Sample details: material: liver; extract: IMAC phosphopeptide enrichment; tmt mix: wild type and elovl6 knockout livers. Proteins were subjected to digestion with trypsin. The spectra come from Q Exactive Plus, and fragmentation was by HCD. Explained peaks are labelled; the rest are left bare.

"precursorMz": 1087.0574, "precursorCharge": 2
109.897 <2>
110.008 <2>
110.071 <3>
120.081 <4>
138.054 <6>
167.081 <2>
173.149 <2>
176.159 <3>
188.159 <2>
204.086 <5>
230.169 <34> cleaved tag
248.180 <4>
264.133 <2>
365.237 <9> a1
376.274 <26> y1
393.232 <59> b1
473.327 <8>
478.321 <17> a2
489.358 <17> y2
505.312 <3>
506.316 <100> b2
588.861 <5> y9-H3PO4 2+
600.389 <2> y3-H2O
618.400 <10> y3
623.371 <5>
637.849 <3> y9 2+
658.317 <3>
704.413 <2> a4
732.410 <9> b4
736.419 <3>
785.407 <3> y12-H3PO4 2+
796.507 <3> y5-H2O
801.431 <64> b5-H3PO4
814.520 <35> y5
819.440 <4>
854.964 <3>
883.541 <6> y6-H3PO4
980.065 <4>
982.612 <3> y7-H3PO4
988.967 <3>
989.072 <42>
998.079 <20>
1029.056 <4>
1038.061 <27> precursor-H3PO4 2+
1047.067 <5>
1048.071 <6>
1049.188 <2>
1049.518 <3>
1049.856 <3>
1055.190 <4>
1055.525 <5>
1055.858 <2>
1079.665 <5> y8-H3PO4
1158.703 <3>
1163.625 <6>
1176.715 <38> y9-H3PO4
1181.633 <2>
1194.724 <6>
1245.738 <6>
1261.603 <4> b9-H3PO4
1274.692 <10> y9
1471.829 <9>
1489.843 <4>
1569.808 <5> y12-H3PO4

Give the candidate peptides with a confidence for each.
* (+229.16)-YIPES(+79.97)PPVS(+79.97)PVELK(+229.16) [99%]

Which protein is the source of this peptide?
cyclin-dependent kinase (cdk11b, A0A8M3BC62), residues 418 to 431.

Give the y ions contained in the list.
y1, y2, y3, y5 and y9.

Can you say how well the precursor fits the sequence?
+3.5 ppm, based on a calculated m/z of 1087.0536.